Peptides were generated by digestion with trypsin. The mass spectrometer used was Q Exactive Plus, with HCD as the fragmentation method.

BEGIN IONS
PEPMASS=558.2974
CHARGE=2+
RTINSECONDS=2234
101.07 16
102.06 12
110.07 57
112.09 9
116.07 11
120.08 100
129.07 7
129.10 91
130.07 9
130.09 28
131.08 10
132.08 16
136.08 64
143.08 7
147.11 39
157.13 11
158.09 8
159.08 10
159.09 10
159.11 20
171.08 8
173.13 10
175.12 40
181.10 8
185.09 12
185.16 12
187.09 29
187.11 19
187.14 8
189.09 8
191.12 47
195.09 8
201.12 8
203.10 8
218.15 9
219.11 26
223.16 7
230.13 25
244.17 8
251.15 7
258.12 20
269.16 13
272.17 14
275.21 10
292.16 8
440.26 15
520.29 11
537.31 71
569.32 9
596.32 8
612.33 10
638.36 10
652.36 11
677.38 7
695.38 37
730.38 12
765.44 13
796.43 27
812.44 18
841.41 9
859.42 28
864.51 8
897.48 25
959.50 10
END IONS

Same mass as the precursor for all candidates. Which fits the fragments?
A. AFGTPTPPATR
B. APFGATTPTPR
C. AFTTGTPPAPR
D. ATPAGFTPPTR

Answer: C
Number of matched b and y ions: 3 for A, 2 for B, 10 for C and 1 for D.

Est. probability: 99%
Peak identities: 112.09 is imm R-NH3; 120.08 is imm F; 158.09 is y1-NH3; 175.12 is y1; 191.12 is a2; 219.11 is b2; 269.16 is y5(2+); 272.17 is y2; 292.16 is a3; 440.26 is y4; 520.29 is y5-NH3; 537.31 is y5; 638.36 is y6; 677.38 is y7-H2O; 695.38 is y7; 796.43 is y8; 897.48 is y9